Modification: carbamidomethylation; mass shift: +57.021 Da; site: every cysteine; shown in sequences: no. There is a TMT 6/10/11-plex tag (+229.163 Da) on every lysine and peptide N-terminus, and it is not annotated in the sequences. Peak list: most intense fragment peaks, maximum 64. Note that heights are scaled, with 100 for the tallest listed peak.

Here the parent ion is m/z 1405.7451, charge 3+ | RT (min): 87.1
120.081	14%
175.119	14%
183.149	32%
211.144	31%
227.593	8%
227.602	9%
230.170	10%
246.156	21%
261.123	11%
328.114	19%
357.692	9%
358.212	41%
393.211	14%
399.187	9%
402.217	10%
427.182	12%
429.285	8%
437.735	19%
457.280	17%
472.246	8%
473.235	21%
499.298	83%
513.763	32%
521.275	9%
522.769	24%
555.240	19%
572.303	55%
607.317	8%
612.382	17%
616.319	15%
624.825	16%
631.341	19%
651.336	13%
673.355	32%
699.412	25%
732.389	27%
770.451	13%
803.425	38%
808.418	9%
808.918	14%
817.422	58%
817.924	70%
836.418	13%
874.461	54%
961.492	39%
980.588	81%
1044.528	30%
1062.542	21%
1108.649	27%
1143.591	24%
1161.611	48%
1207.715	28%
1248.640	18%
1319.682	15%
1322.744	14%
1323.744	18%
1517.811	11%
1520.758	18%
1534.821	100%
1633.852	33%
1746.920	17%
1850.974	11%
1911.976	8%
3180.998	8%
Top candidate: SWQTAASTVSASNLIYPIFVTDVPDDVQPIASLPGVAR
P(correct): 0.99
Modifications: only the fixed ones; Calculated monoisotopic mass: 4214.2102 Da; Precursor error: +0.8 ppm; Matched intensity: 67%; Bonds covered: 22 of 37; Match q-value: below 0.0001; Protein's organism: Mus musculus; Neutral mass: 4214.213 Da; Residues the ladder does not order: S1-Q3, S12-N13, Y16-V23, P24-D25, P29-I30, P34-V36
Assignments: y1+ 175.12; y2+ 246.16; y5+ 499.30; y6+ 612.38; y7+ 699.41; y8+ 770.45; y10+ 980.59; y11+ 1108.65; y12+ 1207.72; y13+ 1322.74; y15+ 1534.82; b3+ 631.34; b4+ 732.39; b5+ 803.43; b6+ 874.46; b7+ 961.49; b8+ 1062.54; b9+ 1161.61; b10+ 1248.64; b11+ 1319.68; b13+ 1520.76; b15+ 1746.92; b8-H2O+ 1044.53; b9-H2O+ 1143.59; PI-CO internal 183.15; PI internal 211.14; YP internal 261.12; PDD internal 328.11; PIF internal 358.21; DVPD internal 427.18; PIFV internal 457.28; YPIF internal 521.28; PDDVQ internal 555.24; PIFVTD internal 673.36; Imm-F 120.08; cleaved tag 230.17; y13+ iso1 1323.74

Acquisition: This one is from Mus musculus. Conditions of this sample: strain: C57BL/6N; sex: male and female mixed in TMT set. Enzymatic digestion was performed using trypsin. Acquired on Orbitrap Exploris 240 with HCD.